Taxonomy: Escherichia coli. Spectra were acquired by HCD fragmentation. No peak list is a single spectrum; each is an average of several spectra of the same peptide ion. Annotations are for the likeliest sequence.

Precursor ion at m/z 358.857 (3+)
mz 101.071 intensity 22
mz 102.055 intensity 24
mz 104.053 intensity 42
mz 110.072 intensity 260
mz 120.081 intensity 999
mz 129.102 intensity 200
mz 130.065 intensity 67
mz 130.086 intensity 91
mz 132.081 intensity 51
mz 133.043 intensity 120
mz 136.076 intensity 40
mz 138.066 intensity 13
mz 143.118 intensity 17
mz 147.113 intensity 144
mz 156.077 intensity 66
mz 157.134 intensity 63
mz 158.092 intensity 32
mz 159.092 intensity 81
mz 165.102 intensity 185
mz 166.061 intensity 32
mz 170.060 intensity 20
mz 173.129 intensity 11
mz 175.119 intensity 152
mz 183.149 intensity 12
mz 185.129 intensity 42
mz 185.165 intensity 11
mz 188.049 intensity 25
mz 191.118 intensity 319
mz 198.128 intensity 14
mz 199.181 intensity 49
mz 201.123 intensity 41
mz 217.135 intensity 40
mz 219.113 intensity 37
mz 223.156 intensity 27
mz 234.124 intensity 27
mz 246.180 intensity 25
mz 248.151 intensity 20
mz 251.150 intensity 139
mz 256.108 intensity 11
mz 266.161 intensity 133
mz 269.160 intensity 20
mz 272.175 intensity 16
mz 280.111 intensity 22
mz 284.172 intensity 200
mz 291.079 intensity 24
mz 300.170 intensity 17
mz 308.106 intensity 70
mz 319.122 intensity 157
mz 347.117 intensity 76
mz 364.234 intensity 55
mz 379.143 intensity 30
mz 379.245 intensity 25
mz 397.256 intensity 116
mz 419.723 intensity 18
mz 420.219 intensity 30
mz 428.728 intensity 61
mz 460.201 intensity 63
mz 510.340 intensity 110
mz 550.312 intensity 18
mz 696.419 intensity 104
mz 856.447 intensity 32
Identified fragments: y1 147.113 | y2 284.172 | y3 397.256 | y4 510.340 | y5 696.419 | y6 856.447 | y6^2+ 428.728 | b2 219.113 | b3 379.143 | y1-18 129.102 | y1-17 130.086 | y2-18 266.161 | y3-18 379.245 | y6-17^2+ 420.219 | a2 191.118 | int LH-28 223.156 | int LH 251.150 | int WL-28 272.175 | int FC[+57.0215]-28 280.111 | int WL 300.170 | int FC[+57.0215] 308.106 | int C[+57.0215]W-28 319.122 | int C[+57.0215]W 347.117 | int LLH 364.234 | int C[+57.0215]WL 460.201 | int WLLH 550.312 | Imm-H 110.072 | Imm-F 120.081 | Imm-C(cam) 133.043 | Imm-W 159.092
Best hit: AFC[+57.0215]WLLHK, very strong, 99%
PTMs: carbamidomethylation on C3; Molecular formula: C52H75N13O10S; Share of listed intensity explained: 75%; Backbone bonds with an ion: 6 of 7; Protein: Putative glutamine amidotransferase YafJ (yafJ, Q47147); Organism: Escherichia coli; Stretches of unproven order: A1-F2